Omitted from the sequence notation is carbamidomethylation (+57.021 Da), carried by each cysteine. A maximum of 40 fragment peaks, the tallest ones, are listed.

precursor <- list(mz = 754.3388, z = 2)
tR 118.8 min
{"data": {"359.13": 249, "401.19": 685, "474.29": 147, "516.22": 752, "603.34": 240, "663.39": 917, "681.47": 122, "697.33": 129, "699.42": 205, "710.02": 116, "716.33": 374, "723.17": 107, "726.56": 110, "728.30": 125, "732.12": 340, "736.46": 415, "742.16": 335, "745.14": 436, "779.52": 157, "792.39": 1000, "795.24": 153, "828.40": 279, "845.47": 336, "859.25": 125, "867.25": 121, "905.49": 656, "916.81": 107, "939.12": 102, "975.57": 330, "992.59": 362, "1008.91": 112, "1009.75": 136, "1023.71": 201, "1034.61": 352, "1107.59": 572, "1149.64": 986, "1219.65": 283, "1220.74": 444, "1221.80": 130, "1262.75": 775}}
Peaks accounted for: y3+ +PER 401.19 | y4+ +D 516.22 | y5+ +F 663.39 | y6+ +E 792.39 | y7+ +L 905.49 | y8+ +E 1034.61 | y9+ +D 1149.64 | y10+ +L 1262.75 | y11++ +M 697.33 | b3+ +NML 359.13 | b4+ +D 474.29 | b5+ +E 603.34 | b6+ +L 716.33 | b7+ +E 845.47 | b8+ +F 992.59 | b9+ +D 1107.59 | b6-NH3+ 699.42 | b7-NH3+ 828.40 | precursor-H2O++ 745.14
Best match: NMLDELEFDPER 99%
Calculated monoisotopic mass: 1506.6661 Da; Mass error: -2.0 ppm; Bonds covered: 9 of 11; Precursor neutral mass: 1506.663 Da; Stretches of unproven order: P10-R12

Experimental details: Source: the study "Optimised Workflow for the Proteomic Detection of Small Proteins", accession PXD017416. The sample was prepared from Bacillus subtilis subsp. subtilis str. 168. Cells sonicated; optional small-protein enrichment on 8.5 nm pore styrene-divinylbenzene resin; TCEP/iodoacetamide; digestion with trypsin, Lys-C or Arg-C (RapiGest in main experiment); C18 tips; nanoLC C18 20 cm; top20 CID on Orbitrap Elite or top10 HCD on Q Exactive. Conditions of this sample: strain: 168 trp+; material: cells; extract: trypsin digest; method: LTQ Orbitrap Elite, CID. Digest: trypsin. Fragmentation was carried out by CID. Fragment tolerance: 0.5 m/z.